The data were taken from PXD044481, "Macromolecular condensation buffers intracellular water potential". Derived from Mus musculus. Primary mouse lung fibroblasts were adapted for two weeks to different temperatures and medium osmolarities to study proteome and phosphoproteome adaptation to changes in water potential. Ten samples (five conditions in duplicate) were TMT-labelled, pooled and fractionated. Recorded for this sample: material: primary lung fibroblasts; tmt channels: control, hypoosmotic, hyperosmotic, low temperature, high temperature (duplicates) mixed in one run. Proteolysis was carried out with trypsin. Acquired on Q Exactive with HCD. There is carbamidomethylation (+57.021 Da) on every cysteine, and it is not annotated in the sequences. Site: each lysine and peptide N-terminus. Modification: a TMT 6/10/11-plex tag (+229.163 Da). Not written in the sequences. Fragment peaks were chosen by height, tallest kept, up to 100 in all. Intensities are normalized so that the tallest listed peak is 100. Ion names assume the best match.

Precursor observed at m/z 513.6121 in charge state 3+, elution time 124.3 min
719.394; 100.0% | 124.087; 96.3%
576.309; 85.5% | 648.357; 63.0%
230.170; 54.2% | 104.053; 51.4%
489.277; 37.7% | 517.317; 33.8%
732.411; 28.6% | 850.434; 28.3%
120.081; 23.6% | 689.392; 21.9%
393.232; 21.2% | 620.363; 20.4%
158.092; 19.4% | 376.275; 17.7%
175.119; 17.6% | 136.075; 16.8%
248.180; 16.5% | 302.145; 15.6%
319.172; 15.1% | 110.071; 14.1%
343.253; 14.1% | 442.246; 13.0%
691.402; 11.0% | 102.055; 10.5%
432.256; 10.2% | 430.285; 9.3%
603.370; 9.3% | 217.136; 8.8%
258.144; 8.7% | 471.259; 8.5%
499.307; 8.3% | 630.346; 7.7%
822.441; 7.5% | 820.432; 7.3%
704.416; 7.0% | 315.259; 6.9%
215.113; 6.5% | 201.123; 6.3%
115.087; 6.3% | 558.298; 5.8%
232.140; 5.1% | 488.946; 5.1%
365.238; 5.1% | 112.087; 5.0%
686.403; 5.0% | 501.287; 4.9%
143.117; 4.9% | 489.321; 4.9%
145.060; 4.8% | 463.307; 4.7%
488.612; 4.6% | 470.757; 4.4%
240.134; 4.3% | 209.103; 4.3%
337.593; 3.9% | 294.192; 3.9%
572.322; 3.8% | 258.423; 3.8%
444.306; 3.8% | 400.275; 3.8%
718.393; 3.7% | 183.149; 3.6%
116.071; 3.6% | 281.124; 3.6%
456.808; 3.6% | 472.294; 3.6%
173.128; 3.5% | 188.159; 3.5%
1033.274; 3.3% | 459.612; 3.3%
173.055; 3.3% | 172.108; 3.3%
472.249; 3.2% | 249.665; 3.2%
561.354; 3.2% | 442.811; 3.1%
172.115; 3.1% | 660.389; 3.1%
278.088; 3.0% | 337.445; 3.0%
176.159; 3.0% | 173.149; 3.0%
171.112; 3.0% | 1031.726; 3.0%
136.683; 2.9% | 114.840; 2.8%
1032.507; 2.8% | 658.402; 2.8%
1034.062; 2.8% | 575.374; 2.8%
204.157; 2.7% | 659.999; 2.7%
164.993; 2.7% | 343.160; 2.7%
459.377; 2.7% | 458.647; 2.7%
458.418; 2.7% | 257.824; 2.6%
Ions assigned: 175.119 y1 +R | 232.140 y2 +G | 319.172 y3 +S | 432.256 y4 +L | 489.277 y5 +G | 576.309 y6 +S | 689.392 y7 +I | 820.432 y8 +M | 343.253 b1 +L | 430.285 b2 +S | 517.317 b3 +S | 648.357 b4 +M | 719.394 b5 +A | 850.434 b6 +M | 158.092 y1-NH3 | 215.113 y2-NH3 | 302.145 y3-NH3 | 472.249 y5-NH3 | 558.298 y6-H2O | 499.307 b3-H2O | 630.346 b4-H2O | 315.259 a1 | 489.321 a3 | 620.363 a4 | 691.402 a5 | 822.441 a6 | 143.117 internal GL-CO | 145.060 internal SG | 171.112 internal GL | 173.128 internal IS-CO | 201.123 internal IS | 240.134 internal ISG-H2O | 258.144 internal ISG | 104.053 immonium M | 112.087 immonium R-NH3 | 230.170 tag ion
Shortlist: {"LSSMAMISGLSGR": 0.99}
Molecular formula: C61[13C]4H116N17[15N]O20S2; Calculated monoisotopic mass: 1537.8159 Da; Explained intensity: 60%; Bonds covered: 12 of 12; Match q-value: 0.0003